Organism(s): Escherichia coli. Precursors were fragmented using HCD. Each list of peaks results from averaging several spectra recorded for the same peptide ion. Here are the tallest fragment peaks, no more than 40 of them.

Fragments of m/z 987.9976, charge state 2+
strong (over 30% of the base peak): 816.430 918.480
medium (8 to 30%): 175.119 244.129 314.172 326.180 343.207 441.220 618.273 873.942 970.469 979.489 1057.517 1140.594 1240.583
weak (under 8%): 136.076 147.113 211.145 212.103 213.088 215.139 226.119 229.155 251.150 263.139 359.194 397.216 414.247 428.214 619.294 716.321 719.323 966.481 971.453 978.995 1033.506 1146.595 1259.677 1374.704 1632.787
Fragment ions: imm Y = 136.076 | y_1 = 175.119 | y_3-NH3 = 326.180 | y_3 = 343.207 | y_4-NH3 = 397.216 | y_4 = 414.247 | b_6 = 716.321 | y_14 2+ = 816.430 | y_15 2+ = 873.942 | y_8 = 918.480 | p-H2O 2+ = 978.995 | p-NH3 2+ = 979.489 | y_9 = 1033.506 | b_9 = 1057.517 | y_10 = 1146.595 | y_11 = 1259.677 | y_12 = 1374.704 | b_14 = 1632.787
Proposed peptide: VEDTRDLLDNVQYAPAR [0.99]
PTMs: none
Cleavages seen: 10 of 16
From protein: DNA polymerase III subunit tau (dnaX, P06710)
Organism: Escherichia coli
Order taken from the database: V1-E2, T4-R5, N10-Y13, P15-A16